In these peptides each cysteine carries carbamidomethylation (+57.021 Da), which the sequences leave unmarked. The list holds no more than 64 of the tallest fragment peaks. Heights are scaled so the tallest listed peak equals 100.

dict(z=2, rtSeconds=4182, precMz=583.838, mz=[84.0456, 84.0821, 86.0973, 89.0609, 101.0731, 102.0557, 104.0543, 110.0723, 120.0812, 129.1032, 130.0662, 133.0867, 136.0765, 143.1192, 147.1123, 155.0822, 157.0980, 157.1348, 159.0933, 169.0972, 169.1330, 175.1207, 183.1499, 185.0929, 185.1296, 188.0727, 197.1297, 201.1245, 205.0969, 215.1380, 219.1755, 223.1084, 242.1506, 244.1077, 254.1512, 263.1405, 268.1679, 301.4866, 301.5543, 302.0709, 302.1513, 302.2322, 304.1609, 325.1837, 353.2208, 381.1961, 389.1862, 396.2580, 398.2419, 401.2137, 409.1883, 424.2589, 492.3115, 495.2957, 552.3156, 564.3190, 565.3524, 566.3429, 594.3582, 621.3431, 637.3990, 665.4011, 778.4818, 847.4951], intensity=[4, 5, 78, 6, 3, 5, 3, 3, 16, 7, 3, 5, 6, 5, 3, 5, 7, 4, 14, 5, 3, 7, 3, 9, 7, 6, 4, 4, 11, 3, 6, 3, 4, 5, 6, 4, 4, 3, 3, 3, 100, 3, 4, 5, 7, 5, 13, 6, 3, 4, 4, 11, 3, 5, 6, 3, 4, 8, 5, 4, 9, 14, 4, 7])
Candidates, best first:
- APVGVAGLISPW	0.99
PTMs: none; Formula: C56H87N13O14; Calculated monoisotopic mass: 1165.6495 Da; Intensity explained: 63%; Bonds covered: 10 of 11; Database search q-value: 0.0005; Species: Homo sapiens; Order not fixed by the main ion series: A1-P2
Annotated peaks:
* 86.0973 = imm L/I
* 129.1032 = internal-VG-CO
* 157.0980 = internal-VG
* 159.0933 = imm W
* 169.0972 = b2
* 169.1330 = internal-PV-CO
* 185.0929 = internal-SP
* 197.1297 = internal-PV
* 201.1245 = internal-IS
* 205.0969 = y1
* 242.1506 = internal-AGL
* 254.1512 = internal-PVG
* 268.1679 = b3
* 302.1513 = y2
* 325.1837 = b4
* 353.2208 = internal-PVGV
* 389.1862 = y3
* 424.2589 = b5
* 495.2957 = b6
* 552.3156 = b7
* 665.4011 = b8
* 778.4818 = b9
* 847.4951 = b10-H2O

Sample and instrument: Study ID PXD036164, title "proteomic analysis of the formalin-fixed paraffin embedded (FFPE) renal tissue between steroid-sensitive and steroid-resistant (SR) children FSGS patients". Taxon: Homo sapiens. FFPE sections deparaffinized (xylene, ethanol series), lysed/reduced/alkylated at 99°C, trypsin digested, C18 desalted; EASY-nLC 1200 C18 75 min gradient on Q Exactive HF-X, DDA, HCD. The sample: material: kidney biopsy, formalin-fixed paraffin-embedded; clinical group: focal segmental glomerulosclerosis (children). Proteolysis was carried out with trypsin. Fragmentation method: HCD.